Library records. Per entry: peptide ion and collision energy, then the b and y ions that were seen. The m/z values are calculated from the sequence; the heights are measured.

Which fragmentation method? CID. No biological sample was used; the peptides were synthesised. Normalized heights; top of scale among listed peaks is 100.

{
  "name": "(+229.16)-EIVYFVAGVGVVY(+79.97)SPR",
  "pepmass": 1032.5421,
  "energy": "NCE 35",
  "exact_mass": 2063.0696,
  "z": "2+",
  "ms2": {"359.204": [34.0, "y3"], "472.297": [46.0, "b2"], "478.734": [5.0, "y8++"], "507.244": [3.0, "y9++"], "542.763": [7.0, "y10++"], "571.365": [61.0, "b3"], "592.297": [4.0, "y11++"], "602.233": [23.0, "y4"], "665.831": [3.0, "y12++"], "701.302": [49.0, "y5"], "734.429": [67.0, "b4"], "747.363": [12.0, "y13++"], "796.897": [6.0, "y14++"], "800.370": [26.0, "y6"], "853.439": [22.0, "y15++"], "857.392": [96.0, "y7"], "881.497": [84.0, "b5"], "956.460": [46.0, "y8"], "980.565": [100.0, "b6"], "1013.482": [79.0, "y9"], "1051.603": [63.0, "b7"], "1084.519": [77.0, "y10"], "1108.624": [52.0, "b8"], "1183.587": [59.0, "y11"], "1207.692": [58.0, "b9"], "1264.714": [20.0, "b10"], "1330.656": [57.0, "y12"], "1363.782": [27.0, "b11"], "1462.851": [15.0, "b12"], "1493.719": [51.0, "y13"], "1592.787": [33.0, "y14"], "1705.871": [26.0, "y15"], "1792.912": [5.0, "b14"], "1889.965": [11.0, "b15"]}
}

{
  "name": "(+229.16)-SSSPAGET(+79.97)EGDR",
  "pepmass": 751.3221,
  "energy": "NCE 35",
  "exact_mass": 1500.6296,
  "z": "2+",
  "ms2": {"290.146": [4.0, "y2"], "317.202": [12.0, "b1"], "347.167": [43.0, "y3"], "404.234": [13.0, "b2"], "422.148": [5.0, "y7++"], "457.666": [11.0, "y8++"], "476.210": [100.0, "y4"], "491.266": [44.0, "b3"], "506.193": [3.0, "y9++"], "549.709": [1.0, "y10++"], "588.319": [12.0, "b4"], "593.225": [2.0, "y11++"], "657.224": [10.0, "y5"], "659.356": [31.0, "b5"], "716.378": [10.0, "b6"], "786.267": [2.0, "y6"], "843.288": [18.0, "y7"], "845.420": [59.0, "b7"], "914.325": [25.0, "y8"], "1011.378": [35.0, "y9"], "1026.434": [5.0, "b8"], "1098.410": [5.0, "y10"], "1155.477": [17.0, "b9"], "1185.442": [4.0, "y11"], "1212.498": [8.0, "b10"], "1327.525": [38.0, "b11"]}
}

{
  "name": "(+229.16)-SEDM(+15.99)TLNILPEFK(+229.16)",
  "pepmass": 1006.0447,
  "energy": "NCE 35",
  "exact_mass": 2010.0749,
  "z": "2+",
  "ms2": {"376.276": [12.5, "y1"], "523.344": [18.8, "y2"], "561.272": [37.5, "b3"], "749.440": [100.0, "y4"], "862.524": [31.2, "y5"], "922.439": [6.2, "b6"], "975.608": [87.5, "y6"], "1036.482": [6.2, "b7"], "1089.651": [6.2, "y7"], "1149.566": [18.8, "b8"], "1262.650": [25.0, "b9"]}
}

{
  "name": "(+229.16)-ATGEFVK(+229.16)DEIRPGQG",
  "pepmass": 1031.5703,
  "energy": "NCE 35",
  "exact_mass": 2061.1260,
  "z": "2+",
  "ms2": {"301.207": [5.0, "b1"], "358.172": [9.0, "y4"], "402.255": [3.0, "b2"], "459.276": [6.0, "b3"], "514.273": [12.0, "y5"], "588.319": [14.0, "b4"], "596.361": [50.0, "b7++"], "614.846": [4.0, "y9++"], "627.357": [53.0, "y6"], "653.874": [15.0, "b8++"], "664.380": [2.0, "y10++"], "718.395": [11.0, "b9++"], "735.387": [16.0, "b5"], "737.914": [26.0, "y11++"], "756.400": [100.0, "y7"], "774.937": [12.0, "b10++"], "802.436": [4.0, "y12++"], "830.946": [8.0, "y13++"], "834.456": [14.0, "b6"], "852.988": [57.0, "b11++"], "871.427": [24.0, "y8"], "881.470": [12.0, "y14++"], "901.514": [3.0, "b12++"], "930.025": [6.0, "b13++"], "994.054": [28.0, "b14++"], "1191.714": [12.0, "b7"], "1228.685": [18.0, "y9"], "1306.741": [93.0, "b8"], "1327.753": [11.0, "y10"], "1435.783": [27.0, "b9"], "1474.822": [14.0, "y11"], "1548.867": [7.0, "b10"], "1603.864": [2.0, "y12"], "1660.886": [7.0, "y13"], "1704.969": [1.0, "b11"], "1761.933": [9.0, "y14"]}
}

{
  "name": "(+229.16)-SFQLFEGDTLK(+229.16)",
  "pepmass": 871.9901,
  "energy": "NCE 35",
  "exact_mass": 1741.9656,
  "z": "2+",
  "ms2": {"317.202": [7.0, "b1"], "376.276": [43.0, "y1"], "446.253": [3.0, "y6++"], "464.271": [13.0, "b2"], "489.360": [18.0, "y2"], "590.407": [100.0, "y3"], "592.329": [46.0, "b3"], "640.358": [2.0, "y9++"], "705.434": [45.0, "y4"], "713.893": [63.0, "y10++"], "762.456": [45.0, "y5"], "852.482": [27.0, "b5"], "891.498": [24.0, "y6"], "981.524": [40.0, "b6"], "1038.567": [44.0, "y7"], "1151.651": [23.0, "y8"], "1153.573": [85.0, "b8"], "1254.620": [11.0, "b9"], "1279.710": [10.0, "y9"], "1367.704": [19.0, "b10"], "1426.778": [11.0, "y10"]}
}

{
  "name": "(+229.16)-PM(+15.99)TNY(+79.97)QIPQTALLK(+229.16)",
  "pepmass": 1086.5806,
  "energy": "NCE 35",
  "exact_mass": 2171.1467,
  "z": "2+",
  "ms2": {"376.276": [17.0, "y1"], "474.258": [2.0, "b2"], "489.360": [13.0, "y2"], "575.306": [2.0, "b3"], "602.444": [12.0, "y3"], "673.481": [9.0, "y4"], "689.349": [3.0, "b4"], "774.529": [9.0, "y5"], "849.955": [2.0, "y12++"], "902.587": [2.0, "y6"], "932.379": [4.0, "b5"], "999.640": [100.0, "y7"], "1060.437": [9.0, "b6"], "1112.724": [8.0, "y8"], "1173.521": [46.0, "b7"], "1240.783": [5.0, "y9"], "1398.633": [4.0, "b9"], "1483.812": [3.0, "y10"], "1499.680": [1.0, "b10"], "1570.717": [2.0, "b11"], "1597.855": [3.0, "y11"], "1683.802": [5.0, "b12"], "1698.903": [4.0, "y12"], "1796.885": [12.0, "b13"]}
}

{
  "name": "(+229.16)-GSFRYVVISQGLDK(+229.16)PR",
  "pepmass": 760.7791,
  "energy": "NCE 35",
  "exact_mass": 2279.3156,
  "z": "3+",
  "ms2": {"272.172": [6.0, "y2"], "315.218": [41.0, "y3++"], "339.200": [2.0, "b4++"], "372.732": [3.0, "y4++"], "374.224": [1.0, "b2"], "420.732": [3.0, "b5++"], "457.785": [5.0, "y6++"], "470.266": [3.0, "b6++"], "519.800": [8.0, "b7++"], "521.292": [5.0, "b3"], "565.330": [8.0, "y8++"], "576.342": [9.0, "b8++"], "619.858": [9.0, "b9++"], "621.872": [5.0, "y9++"], "629.430": [54.0, "y3"], "671.406": [4.0, "y10++"], "677.393": [2.0, "b4"], "683.888": [22.0, "b10++"], "712.398": [17.0, "b11++"], "720.940": [4.0, "y11++"], "744.457": [8.0, "y4"], "768.940": [6.0, "b12++"], "802.472": [6.0, "y12++"], "826.454": [100.0, "b13++"], "840.457": [1.0, "b5"], "857.541": [5.0, "y5"], "914.562": [13.0, "y6"], "939.525": [4.0, "b6"], "954.057": [2.0, "y14++"], "997.573": [3.0, "y15++"], "1005.083": [29.0, "b14++"], "1038.593": [7.0, "b7"], "1042.621": [3.0, "y7"], "1053.609": [30.0, "b15++"], "1129.653": [9.0, "y8"], "1151.677": [7.0, "b8"], "1238.709": [1.0, "b9"], "1242.737": [3.0, "y9"], "1341.805": [2.0, "y10"], "1366.768": [3.0, "b10"], "1536.874": [1.0, "b12"], "1651.901": [19.0, "b13"]}
}

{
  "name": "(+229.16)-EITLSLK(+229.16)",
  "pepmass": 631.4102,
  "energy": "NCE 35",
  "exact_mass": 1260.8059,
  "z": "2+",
  "ms2": {"359.213": [85.0, "b1"], "376.276": [55.0, "y1"], "472.297": [61.0, "b2"], "489.360": [35.0, "y2"], "573.345": [45.0, "b3"], "576.392": [82.0, "y3"], "686.429": [39.0, "b4"], "689.476": [44.0, "y4"], "773.461": [38.0, "b5"], "790.524": [100.0, "y5"], "886.545": [17.0, "b6"], "903.608": [69.0, "y6"]}
}

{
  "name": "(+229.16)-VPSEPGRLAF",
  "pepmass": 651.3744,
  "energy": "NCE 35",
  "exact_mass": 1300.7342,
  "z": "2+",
  "ms2": {"329.239": [46.0, "b1"], "330.695": [8.0, "y6++"], "438.732": [1.0, "y8++"], "476.774": [14.0, "b7++"], "487.259": [7.0, "y9++"], "506.309": [1.0, "y4"], "513.323": [3.0, "b3"], "533.316": [6.0, "b8++"], "568.835": [54.0, "b9++"], "642.366": [49.0, "b4"], "660.383": [36.0, "y6"], "739.419": [1.0, "b5"], "796.440": [1.0, "b6"], "876.457": [3.0, "y8"], "973.510": [100.0, "y9"]}
}

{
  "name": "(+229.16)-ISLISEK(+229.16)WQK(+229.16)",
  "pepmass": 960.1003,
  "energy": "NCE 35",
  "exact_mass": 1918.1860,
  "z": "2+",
  "ms2": {"343.254": [21.0, "b1"], "376.276": [30.0, "y1"], "430.286": [34.0, "b2"], "504.334": [19.0, "y2"], "543.370": [51.0, "b3"], "588.861": [4.0, "y5++"], "615.397": [13.0, "b7++"], "632.377": [11.0, "y6++"], "656.454": [41.0, "b4"], "688.919": [11.0, "y7++"], "690.414": [39.0, "y3"], "708.437": [13.0, "b8++"], "743.486": [18.0, "b5"], "745.461": [10.0, "y8++"], "772.466": [24.0, "b9++"], "788.977": [46.0, "y9++"], "872.529": [38.0, "b6"], "1047.672": [55.0, "y4"], "1176.714": [23.0, "y5"], "1229.787": [30.0, "b7"], "1263.746": [100.0, "y6"], "1376.830": [31.0, "y7"], "1415.866": [16.0, "b8"], "1489.914": [13.0, "y8"], "1543.925": [24.0, "b9"], "1576.946": [36.0, "y9"]}
}

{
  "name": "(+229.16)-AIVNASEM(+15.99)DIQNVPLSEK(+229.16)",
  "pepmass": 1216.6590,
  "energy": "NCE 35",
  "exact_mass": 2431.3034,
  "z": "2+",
  "ms2": {"376.276": [10.0, "y1"], "414.291": [5.0, "b2"], "505.318": [5.0, "y2"], "513.360": [5.0, "b3"], "592.350": [10.0, "y3"], "627.403": [10.0, "b4"], "698.440": [10.0, "b5"], "785.472": [7.5, "b6"], "802.487": [100.0, "y5"], "901.556": [12.5, "y6"], "914.514": [10.0, "b7"], "1015.599": [12.5, "y7"], "1061.550": [2.5, "b8"], "1143.657": [12.5, "y8"], "1176.577": [32.5, "b9"], "1256.741": [17.5, "y9"], "1289.661": [10.0, "b10"], "1371.768": [7.5, "y10"], "1417.719": [10.0, "b11"], "1518.803": [5.0, "y11"], "1531.762": [10.0, "b12"], "1630.831": [57.5, "b13"], "1734.878": [5.0, "y13"], "1805.915": [2.5, "y14"], "1840.968": [2.5, "b15"], "1919.958": [5.0, "y15"]}
}

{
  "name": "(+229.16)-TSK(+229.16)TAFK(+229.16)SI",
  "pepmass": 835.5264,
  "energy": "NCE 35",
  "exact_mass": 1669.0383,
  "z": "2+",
  "ms2": {"331.218": [4.0, "b1"], "418.250": [2.0, "b2"], "438.781": [1.0, "b4++"], "474.300": [3.0, "b5++"], "547.834": [6.0, "b6++"], "576.392": [20.0, "y3"], "626.905": [8.0, "y7++"], "670.421": [24.0, "y8++"], "723.460": [23.0, "y4"], "726.463": [100.0, "b7++"], "769.979": [77.0, "b8++"], "775.508": [21.0, "b3"], "794.497": [24.0, "y5"], "876.555": [10.0, "b4"], "895.545": [24.0, "y6"], "947.593": [15.0, "b5"], "1094.661": [17.0, "b6"], "1252.803": [7.0, "y7"], "1339.835": [19.0, "y8"]}
}

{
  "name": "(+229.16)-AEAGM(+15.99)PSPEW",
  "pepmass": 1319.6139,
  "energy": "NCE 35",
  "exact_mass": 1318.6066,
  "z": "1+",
  "ms2": {"430.250": [24.0, "b2"], "431.193": [9.0, "y3"], "501.287": [28.0, "b3"], "518.225": [1.0, "y4"], "558.308": [56.0, "b4"], "615.277": [22.0, "y5"], "705.344": [100.0, "b5"], "762.313": [2.0, "y6"], "802.397": [4.0, "b6"], "819.334": [2.0, "y7"], "889.429": [65.0, "b7"], "890.371": [8.0, "y8"], "986.481": [2.0, "b8"], "1019.414": [9.0, "y9"], "1115.524": [94.0, "b9"]}
}

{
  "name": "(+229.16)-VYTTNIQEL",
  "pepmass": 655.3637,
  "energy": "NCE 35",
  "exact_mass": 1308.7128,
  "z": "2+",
  "ms2": {"261.145": [13.0, "y2"], "329.239": [8.7, "b1"], "389.203": [26.1, "y3"], "492.302": [8.7, "b2"], "502.287": [8.7, "y4"], "593.350": [8.7, "b3"], "616.330": [4.3, "y5"], "694.397": [4.3, "b4"], "717.378": [4.3, "y6"], "808.440": [26.1, "b5"], "921.524": [100.0, "b6"], "981.489": [4.3, "y8"], "1049.583": [69.6, "b7"]}
}